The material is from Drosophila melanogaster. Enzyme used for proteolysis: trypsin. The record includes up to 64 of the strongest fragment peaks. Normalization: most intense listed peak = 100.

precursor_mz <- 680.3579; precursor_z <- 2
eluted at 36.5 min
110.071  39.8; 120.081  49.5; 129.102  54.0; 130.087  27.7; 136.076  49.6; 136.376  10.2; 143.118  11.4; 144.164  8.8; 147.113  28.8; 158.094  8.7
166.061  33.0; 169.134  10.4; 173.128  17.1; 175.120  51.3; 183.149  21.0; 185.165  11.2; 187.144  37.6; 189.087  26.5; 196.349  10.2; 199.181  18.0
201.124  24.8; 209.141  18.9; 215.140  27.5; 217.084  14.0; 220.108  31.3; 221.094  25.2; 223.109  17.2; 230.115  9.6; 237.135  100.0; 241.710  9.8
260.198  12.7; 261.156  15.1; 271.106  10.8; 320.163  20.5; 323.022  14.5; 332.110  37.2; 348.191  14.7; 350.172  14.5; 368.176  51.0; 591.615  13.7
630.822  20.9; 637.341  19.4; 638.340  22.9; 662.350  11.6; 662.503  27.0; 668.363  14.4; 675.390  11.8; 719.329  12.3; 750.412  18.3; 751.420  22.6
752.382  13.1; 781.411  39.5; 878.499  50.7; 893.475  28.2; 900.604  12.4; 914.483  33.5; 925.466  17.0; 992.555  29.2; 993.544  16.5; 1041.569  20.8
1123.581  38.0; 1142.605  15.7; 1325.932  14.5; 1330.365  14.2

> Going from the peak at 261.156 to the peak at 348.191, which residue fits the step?
The distance between the peaks is 87.035, which fits the residue mass of serine (S), 87.032.

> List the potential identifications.
VHMVGIDIFSNK
ID confidence: near certain
Lower-ranked matches: -

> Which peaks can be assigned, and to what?
110.071 is imm H, 120.081 is imm F, 129.102 is y1-H2O, 130.087 is y1-NH3, 147.113 is y1, 209.141 is a2, 237.135 is b2, 261.156 is y2, 348.191 is y3, 368.176 is b3, 630.822 is y11 2+, 637.341 is b6, 752.382 is b7, 893.475 is y8, 992.555 is y9, 1123.581 is y10

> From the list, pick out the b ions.
b2, b3, b6 and b7.

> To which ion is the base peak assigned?
m/z 237.135 corresponds to b2, i.e. the first 2 residues (VH), charge 1+.

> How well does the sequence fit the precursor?
Referenced to the computed m/z of 680.3581, the error is -0.3 ppm.